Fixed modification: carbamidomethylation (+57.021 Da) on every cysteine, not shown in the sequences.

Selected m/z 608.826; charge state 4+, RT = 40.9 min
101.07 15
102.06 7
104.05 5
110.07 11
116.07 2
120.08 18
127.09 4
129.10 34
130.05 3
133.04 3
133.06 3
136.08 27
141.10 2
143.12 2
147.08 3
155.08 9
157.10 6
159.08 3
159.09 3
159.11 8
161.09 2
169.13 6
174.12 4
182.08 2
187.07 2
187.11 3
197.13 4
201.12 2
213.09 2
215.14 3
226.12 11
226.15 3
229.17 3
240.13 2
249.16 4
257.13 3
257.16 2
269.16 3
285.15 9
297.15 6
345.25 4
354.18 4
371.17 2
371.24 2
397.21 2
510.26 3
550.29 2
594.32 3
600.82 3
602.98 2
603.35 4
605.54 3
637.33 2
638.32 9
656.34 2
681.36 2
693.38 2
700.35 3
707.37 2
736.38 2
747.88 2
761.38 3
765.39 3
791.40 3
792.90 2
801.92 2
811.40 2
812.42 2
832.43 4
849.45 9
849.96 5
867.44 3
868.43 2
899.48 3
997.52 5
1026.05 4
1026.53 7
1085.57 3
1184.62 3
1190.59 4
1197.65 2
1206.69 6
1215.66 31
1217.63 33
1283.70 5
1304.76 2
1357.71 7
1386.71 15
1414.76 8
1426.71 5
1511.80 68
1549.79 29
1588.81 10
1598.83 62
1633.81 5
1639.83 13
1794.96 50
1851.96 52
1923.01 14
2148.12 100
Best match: VGQPGAAGPVSPMCPGRIRHFKI
Match confidence: 99%
Modified residues: only the fixed ones; Molecular formula: C107H174N34O27S2; Monoisotopic mass: 2431.2729 Da; Bonds covered: 11 of 22; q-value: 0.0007; Organism: Mus musculus; Order not fixed by the main ion series: V1-G2, P4-G5, C14-I23
Annotated peaks: 1283.70 -> y_10, 1414.76 -> y_11, 1511.80 -> y_12, 1598.83 -> y_13, 849.45 -> y_14^2+, 1794.96 -> y_15, 1851.96 -> y_16, 1923.01 -> y_17, 997.52 -> y_18^2+, 2148.12 -> y_20, 157.10 -> b_2, 285.15 -> b_3, 510.26 -> b_6, 638.32 -> b_8, 791.40 -> y_13-NH3^2+, 129.10 -> a_2, 257.16 -> a_3, 127.09 -> int. PG-CO, 155.08 -> int. PG, 159.11 -> int. VS-CO, 169.13 -> int. PV-CO, 187.11 -> int. VS, 197.13 -> int. PV, 226.12 -> int. QP, 297.15 -> int. PGAA, 354.18 -> int. QPGA, 104.05 -> imm M, 110.07 -> imm H, 120.08 -> imm F, 133.04 -> imm C(cam)

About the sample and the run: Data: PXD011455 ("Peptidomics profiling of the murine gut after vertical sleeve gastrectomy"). The sample originates from Mus musculus. Experimental condition: extract: 80% acetonitrile supernatant, HLB solid phase extraction, reduced and alkylated peptides. These peptides were analyzed without prior protease digestion. The peptides were measured on Q Exactive.